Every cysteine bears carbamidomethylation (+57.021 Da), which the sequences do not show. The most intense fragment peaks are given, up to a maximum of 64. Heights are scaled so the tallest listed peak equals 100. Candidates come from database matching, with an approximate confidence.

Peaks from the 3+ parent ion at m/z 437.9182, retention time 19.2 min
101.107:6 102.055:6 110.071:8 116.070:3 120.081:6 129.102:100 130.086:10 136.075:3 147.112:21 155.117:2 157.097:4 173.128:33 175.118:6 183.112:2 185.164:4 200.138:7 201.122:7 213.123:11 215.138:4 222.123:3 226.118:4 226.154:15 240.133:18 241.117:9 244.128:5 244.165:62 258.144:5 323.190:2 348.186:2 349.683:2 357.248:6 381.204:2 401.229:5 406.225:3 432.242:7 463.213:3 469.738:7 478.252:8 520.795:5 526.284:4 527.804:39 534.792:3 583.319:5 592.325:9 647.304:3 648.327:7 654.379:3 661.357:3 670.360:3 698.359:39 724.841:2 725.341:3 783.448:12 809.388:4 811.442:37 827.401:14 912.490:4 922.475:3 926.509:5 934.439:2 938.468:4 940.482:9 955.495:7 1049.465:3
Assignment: M[Oxidation]LHKTALKEPK
ID confidence: 90%
Error: -4.0 ppm
Explained intensity: 53%
Backbone bonds with an ion: 4 of 10
Residues the ladder does not order: M1-A6, K8-E9
Peak identities:
101.107 Imm-K
102.055 Imm-E
110.071 Imm-H
129.102 y(1)-H2O
130.086 y(1)-NH3
147.112 y(1)
226.154 y(2)-H2O
244.165 y(2)
349.683 b(6)^2+
406.225 b(7)^2+
432.242 parent-NH3^3+
534.792 b(9)^2+
583.319 b(10)^2+
670.360 a(6)
698.359 b(6)
783.448 a(7)
811.442 b(7)
Probable co-eluting peptide: SLVGVDKDVEDKDSNK (4+, m/z 437.72): b(2) 201.122, y(3) 348.186, y(4) 463.213, y(8) 934.439, y(9) 1049.465

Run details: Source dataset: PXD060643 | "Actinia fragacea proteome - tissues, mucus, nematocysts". Sample species: Actinia fragacea. Enzyme: trypsin. Fragmentation by HCD; spectra measured on Q Exactive HF.